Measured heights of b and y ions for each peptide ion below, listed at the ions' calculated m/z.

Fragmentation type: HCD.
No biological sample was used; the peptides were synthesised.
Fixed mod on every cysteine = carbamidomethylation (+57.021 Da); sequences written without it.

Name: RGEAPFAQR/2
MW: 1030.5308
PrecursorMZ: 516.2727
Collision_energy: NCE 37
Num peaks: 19
175.119 999 y1
214.130 40 b2
256.135 200 b5^2
303.178 50 y2
309.672 60 y5^2
329.669 30 b6^2
343.172 300 b3
365.188 40 b7^2
374.215 70 y3
414.210 519 b4
511.262 80 b5
521.283 60 y4
618.336 420 y5
658.331 659 b6
689.373 430 y6
729.368 519 b7
818.416 140 y7
857.426 220 b8
875.437 549 y8

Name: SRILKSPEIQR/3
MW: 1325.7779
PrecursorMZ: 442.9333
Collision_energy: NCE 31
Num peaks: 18
175.119 200 y1
244.140 60 b2
303.178 120 y2
321.682 999 y5^2
343.221 420 b6^2
357.224 70 b3
365.198 120 y6^2
391.748 30 b7^2
416.262 390 y3
429.246 10 y7^2
456.269 30 b8^2
470.309 280 b4
545.304 420 y4
598.404 539 b5
642.357 639 y5
685.436 130 b6
729.389 160 y6
857.484 20 y7

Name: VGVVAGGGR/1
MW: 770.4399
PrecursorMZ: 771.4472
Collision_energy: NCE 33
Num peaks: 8
175.119 659 y1
256.166 999 b3
346.183 290 y4
355.234 260 b4
417.220 290 y5
426.271 270 b5
516.289 180 y6
597.336 180 b8

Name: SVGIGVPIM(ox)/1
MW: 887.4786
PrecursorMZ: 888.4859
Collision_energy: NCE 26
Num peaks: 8
166.053 70 y1
279.137 20 y2
376.190 999 y3
414.235 30 b5
475.258 30 y4
513.303 40 b6
532.280 10 y5
702.385 40 y7

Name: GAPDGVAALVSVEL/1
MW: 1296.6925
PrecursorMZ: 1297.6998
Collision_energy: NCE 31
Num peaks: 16
226.119 20 b3
261.145 60 y2
341.146 60 b4
360.213 30 y3
398.167 60 b5
447.245 40 y4
497.235 440 b6
568.273 410 b7
639.310 719 b8
659.397 20 y6
752.394 999 b9
851.462 460 b10
938.494 160 b11
1037.563 40 b12
1166.605 30 b13
1169.641 50 y12

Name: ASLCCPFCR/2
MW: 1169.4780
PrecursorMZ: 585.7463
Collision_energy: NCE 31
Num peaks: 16
159.076 90 b2
175.119 110 y1
272.160 50 b3
290.139 30 y4^2
335.150 80 y2
370.154 30 y5^2
432.191 30 b4
450.170 220 y6^2
482.218 50 y3
506.712 40 y7^2
550.228 20 y8^2
579.271 999 y4
739.301 889 y5
899.332 889 y6
1012.416 210 y7
1099.448 20 y8

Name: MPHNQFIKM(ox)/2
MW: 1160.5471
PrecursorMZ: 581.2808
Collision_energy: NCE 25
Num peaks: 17
166.053 220 y1
229.101 10 b2
294.148 130 y2
366.159 30 b3
407.232 30 y3
467.234 999 y7^2
480.202 10 b4
498.758 30 b8^2
515.761 180 y8^2
554.301 20 y4
682.359 20 y5
755.329 50 b6
796.402 60 y6
868.413 150 b7
933.461 50 y7
996.508 60 b8
1030.514 20 y8

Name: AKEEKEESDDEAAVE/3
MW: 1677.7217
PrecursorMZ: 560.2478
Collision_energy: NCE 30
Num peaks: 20
148.060 999 y1
200.139 80 b2
247.129 310 y2
329.182 30 b3
458.225 70 b4
523.735 10 b9^2
581.249 140 b10^2
586.320 40 b5
645.770 270 b11^2
681.289 659 b12^2
715.362 40 b6
716.807 490 b13^2
766.342 60 b14^2
844.405 50 b7
931.437 20 b8
1046.464 30 b9
1161.491 30 b10
1290.533 20 b11
1361.570 10 b12
1432.607 30 b13

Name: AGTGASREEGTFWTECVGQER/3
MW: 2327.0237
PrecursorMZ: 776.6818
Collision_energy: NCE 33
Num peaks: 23
129.066 83 b2
175.119 406 y1
230.114 52 b3
287.135 73 b4
304.162 94 y2
432.220 125 y3
489.242 947 y4
588.310 510 y5
601.305 73 b7
675.807 114 b13^2
730.348 62 b8
748.341 843 y6
859.390 219 b9
877.383 770 y7
916.412 52 b10
978.431 999 y8
985.937 42 y16^2
1017.460 354 b11
1049.966 83 y18^2
1164.510 801 y9
1311.579 42 y10
1350.607 125 b13
1580.698 42 b15

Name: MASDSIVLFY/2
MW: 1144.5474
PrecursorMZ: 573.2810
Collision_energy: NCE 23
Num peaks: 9
182.081 999 y1
203.085 50 b2
329.150 999 y2
442.234 120 y3
541.302 110 y4
605.260 110 b6
704.328 430 b7
817.412 699 b8
964.481 310 b9